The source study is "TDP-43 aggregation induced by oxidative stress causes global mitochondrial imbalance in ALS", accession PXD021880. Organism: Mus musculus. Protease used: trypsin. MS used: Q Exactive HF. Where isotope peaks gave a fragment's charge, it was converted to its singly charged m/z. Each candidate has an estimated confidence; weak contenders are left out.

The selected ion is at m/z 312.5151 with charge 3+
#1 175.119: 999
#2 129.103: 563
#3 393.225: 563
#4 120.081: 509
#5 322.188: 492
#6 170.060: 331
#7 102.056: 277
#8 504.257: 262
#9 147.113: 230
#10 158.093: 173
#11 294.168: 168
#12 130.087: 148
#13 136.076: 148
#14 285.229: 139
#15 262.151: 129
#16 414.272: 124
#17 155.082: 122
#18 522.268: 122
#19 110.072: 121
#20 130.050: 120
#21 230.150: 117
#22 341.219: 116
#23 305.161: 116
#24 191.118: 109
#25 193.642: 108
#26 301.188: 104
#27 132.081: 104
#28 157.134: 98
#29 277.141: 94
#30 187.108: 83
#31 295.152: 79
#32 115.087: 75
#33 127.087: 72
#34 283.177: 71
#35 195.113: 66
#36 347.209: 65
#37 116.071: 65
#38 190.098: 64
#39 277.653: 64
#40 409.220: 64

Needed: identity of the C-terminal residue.
Arginine, symbol R.

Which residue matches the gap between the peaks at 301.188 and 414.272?
The separation is 113.084, consistent with leucine or isoleucine (L/I) at residue mass 113.084.

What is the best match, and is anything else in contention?
* TKAIEAFR (very high)

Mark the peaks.
175.119: y1
393.225: y3
120.081: F immonium
322.188: y2
102.056: E immonium
504.257: y4-H2O
158.093: y1-NH3
414.272: b4
522.268: y4
230.150: b2
305.161: y2-NH3
301.188: b3
283.177: b3-H2O

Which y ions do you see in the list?
y1, y2, y3 and y4.

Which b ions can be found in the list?
b2, b3 and b4.

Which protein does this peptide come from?
Probable ATP-dependent RNA helicase DDX41 (Ddx41, Q91VN6), residues 472 to 479.